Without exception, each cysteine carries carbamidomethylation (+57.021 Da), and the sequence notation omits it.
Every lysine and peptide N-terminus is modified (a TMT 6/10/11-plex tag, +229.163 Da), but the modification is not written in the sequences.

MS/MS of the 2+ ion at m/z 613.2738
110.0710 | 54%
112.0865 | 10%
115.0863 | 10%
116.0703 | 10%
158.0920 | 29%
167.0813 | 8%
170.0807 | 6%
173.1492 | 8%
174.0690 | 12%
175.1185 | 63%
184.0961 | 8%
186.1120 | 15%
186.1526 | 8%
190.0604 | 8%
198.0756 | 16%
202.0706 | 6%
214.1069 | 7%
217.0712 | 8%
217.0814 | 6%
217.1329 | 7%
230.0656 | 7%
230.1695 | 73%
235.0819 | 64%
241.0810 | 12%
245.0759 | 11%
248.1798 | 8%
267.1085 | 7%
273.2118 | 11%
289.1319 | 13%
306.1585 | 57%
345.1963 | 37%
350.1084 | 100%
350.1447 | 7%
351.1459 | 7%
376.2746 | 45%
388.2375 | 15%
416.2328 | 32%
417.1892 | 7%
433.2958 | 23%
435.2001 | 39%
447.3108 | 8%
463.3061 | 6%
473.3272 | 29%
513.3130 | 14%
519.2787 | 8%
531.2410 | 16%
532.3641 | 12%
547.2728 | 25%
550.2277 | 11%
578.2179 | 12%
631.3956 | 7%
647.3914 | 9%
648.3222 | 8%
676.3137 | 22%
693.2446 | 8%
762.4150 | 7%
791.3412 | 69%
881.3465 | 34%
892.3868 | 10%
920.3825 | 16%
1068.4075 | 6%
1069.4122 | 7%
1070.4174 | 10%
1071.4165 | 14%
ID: DAMEN[+0.9840]EMR
ID confidence: 0.99
Intensity explained: 46%
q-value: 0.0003
From protein: MICOS complex subunit MIC60 (IMMT, Q16891)
Protein's organism: Homo sapiens
Precursor neutral mass: 1224.533 Da
Stretches of unproven order: none
Labelled peaks: 175.1185 (y1), 306.1585 (y2), 435.2001 (y3), 550.2277 (y4), 881.3465 (y7), 345.1963 (b1), 416.2328 (b2), 547.2728 (b3), 676.3137 (b4), 791.3412 (b5), 920.3825 (b6), 158.0920 (y1-NH3), 289.1319 (y2-NH3), 417.1892 (y3-H2O), 388.2375 (a2), 519.2787 (a3), 648.3222 (a4), 892.3868 (a6), 112.0865 (imm(R-NH3)), 230.1695 (cleaved tag)

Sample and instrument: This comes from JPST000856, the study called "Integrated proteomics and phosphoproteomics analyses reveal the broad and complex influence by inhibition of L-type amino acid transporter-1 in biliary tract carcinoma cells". organism=Homo sapiens. Enzyme used for proteolysis: trypsin. MS/MS acquired on Q Exactive.